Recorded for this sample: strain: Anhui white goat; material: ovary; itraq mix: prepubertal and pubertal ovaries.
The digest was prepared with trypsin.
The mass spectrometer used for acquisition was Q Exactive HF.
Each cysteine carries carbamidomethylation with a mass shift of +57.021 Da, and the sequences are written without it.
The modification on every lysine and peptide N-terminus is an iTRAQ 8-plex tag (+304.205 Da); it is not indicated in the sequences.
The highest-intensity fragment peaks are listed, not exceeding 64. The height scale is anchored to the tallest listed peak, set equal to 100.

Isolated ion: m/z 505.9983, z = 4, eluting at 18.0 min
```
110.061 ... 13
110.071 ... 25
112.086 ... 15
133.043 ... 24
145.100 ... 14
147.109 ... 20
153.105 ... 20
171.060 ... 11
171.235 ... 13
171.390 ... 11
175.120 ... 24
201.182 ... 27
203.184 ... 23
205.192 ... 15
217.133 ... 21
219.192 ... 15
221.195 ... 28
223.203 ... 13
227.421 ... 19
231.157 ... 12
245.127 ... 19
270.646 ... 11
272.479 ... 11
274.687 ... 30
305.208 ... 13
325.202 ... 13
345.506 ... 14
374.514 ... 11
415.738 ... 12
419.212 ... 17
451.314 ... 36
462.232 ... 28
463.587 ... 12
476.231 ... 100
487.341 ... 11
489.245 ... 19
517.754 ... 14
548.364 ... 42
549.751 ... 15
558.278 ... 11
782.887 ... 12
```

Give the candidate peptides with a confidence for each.
RSECNM[Oxidation]CNTPK
How sure: firm

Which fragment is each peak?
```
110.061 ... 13 ?
110.071 ... 25 ?
112.086 ... 15 imm R-NH3
133.043 ... 24 imm C(cam)
145.100 ... 14 ?
147.109 ... 20 ?
153.105 ... 20 ?
171.060 ... 11 ?
171.235 ... 13 ?
171.390 ... 11 ?
175.120 ... 24 ?
201.182 ... 27 ?
203.184 ... 23 ?
205.192 ... 15 ?
217.133 ... 21 ?
219.192 ... 15 ?
221.195 ... 28 ?
223.203 ... 13 ?
227.421 ... 19 ?
231.157 ... 12 b1++
245.127 ... 19 ?
270.646 ... 11 ?
272.479 ... 11 ?
274.687 ... 30 y2++
305.208 ... 13 cleaved tag
325.202 ... 13 ?
345.506 ... 14 ?
374.514 ... 11 ?
415.738 ... 12 ?
419.212 ... 17 b4++
451.314 ... 36 y1
462.232 ... 28 ?
463.587 ... 12 ?
476.231 ... 100 b5++
487.341 ... 11 ?
489.245 ... 19 ?
517.754 ... 14 ?
548.364 ... 42 y2
549.751 ... 15 b6++
558.278 ... 11 ?
782.887 ... 12 ?
```

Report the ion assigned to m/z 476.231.
The m/z 476.231 peak is b5++, meaning the first 5 residues (RSECN), charge 2+.

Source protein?
Zinc finger Ran-binding domain-containing protein 2 (ZRANB2, A0A452E095), residues 82 to 92 (shared; other genes: 3).